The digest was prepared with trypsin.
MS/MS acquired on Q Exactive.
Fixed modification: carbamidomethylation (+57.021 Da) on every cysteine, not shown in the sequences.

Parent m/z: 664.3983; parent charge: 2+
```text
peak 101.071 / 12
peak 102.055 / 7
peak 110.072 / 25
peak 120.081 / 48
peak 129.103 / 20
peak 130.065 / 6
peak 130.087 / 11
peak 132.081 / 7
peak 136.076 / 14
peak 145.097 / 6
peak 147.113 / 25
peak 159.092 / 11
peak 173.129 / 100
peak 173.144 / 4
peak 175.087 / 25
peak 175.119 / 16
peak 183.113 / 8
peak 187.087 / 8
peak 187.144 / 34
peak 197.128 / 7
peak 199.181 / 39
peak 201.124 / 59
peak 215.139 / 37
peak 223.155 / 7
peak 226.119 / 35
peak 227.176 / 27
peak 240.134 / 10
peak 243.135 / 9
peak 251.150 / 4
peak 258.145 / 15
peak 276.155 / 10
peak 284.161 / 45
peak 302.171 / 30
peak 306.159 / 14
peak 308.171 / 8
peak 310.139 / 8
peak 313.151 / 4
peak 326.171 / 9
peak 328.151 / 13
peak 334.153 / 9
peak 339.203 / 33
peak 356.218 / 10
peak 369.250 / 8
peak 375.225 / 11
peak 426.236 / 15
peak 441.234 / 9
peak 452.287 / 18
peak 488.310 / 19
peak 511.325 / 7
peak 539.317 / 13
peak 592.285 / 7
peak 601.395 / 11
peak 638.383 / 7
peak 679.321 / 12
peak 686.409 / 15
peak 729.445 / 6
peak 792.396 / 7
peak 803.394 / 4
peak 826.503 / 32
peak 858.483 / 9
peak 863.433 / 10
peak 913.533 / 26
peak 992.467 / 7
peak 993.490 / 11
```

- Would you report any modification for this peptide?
  Nope.

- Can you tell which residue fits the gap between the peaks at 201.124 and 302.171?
  The interval measures 101.047 and matches threonine (T), residue mass 101.048.

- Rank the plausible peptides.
  SLTLSPQILVEK (very strong, 99%)

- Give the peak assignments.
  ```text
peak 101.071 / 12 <imm(Q)>
peak 102.055 / 7 <imm(E)>
peak 110.072 / 25 <n/a>
peak 120.081 / 48 <n/a>
peak 129.103 / 20 <y1-H2O+>
peak 130.065 / 6 <n/a>
peak 130.087 / 11 <y1-NH3+>
peak 132.081 / 7 <n/a>
peak 136.076 / 14 <n/a>
peak 145.097 / 6 <n/a>
peak 147.113 / 25 <y1+>
peak 159.092 / 11 <n/a>
peak 173.129 / 100 <a2+>
peak 173.144 / 4 <n/a>
peak 175.087 / 25 <n/a>
peak 175.119 / 16 <n/a>
peak 183.113 / 8 <b2-H2O+>
peak 187.087 / 8 <n/a>
peak 187.144 / 34 <n/a>
peak 197.128 / 7 <n/a>
peak 199.181 / 39 <n/a>
peak 201.124 / 59 <b2+>
peak 215.139 / 37 <n/a>
peak 223.155 / 7 <n/a>
peak 226.119 / 35 <n/a>
peak 227.176 / 27 <n/a>
peak 240.134 / 10 <n/a>
peak 243.135 / 9 <n/a>
peak 251.150 / 4 <n/a>
peak 258.145 / 15 <y2-H2O+>
peak 276.155 / 10 <y2+>
peak 284.161 / 45 <b3-H2O+>
peak 302.171 / 30 <b3+>
peak 306.159 / 14 <n/a>
peak 308.171 / 8 <n/a>
peak 310.139 / 8 <n/a>
peak 313.151 / 4 <int SPQ>
peak 326.171 / 9 <n/a>
peak 328.151 / 13 <n/a>
peak 334.153 / 9 <n/a>
peak 339.203 / 33 <int PQI>
peak 356.218 / 10 <y6-H2O++>
peak 369.250 / 8 <n/a>
peak 375.225 / 11 <y3+>
peak 426.236 / 15 <int LSPQ>
peak 441.234 / 9 <n/a>
peak 452.287 / 18 <int PQIL>
peak 488.310 / 19 <y4+>
peak 511.325 / 7 <n/a>
peak 539.317 / 13 <n/a>
peak 592.285 / 7 <n/a>
peak 601.395 / 11 <y5+>
peak 638.383 / 7 <n/a>
peak 679.321 / 12 <n/a>
peak 686.409 / 15 <n/a>
peak 729.445 / 6 <y6+>
peak 792.396 / 7 <n/a>
peak 803.394 / 4 <n/a>
peak 826.503 / 32 <y7+>
peak 858.483 / 9 <n/a>
peak 863.433 / 10 <n/a>
peak 913.533 / 26 <y8+>
peak 992.467 / 7 <n/a>
peak 993.490 / 11 <n/a>
```

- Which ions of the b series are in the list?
  b2 and b3.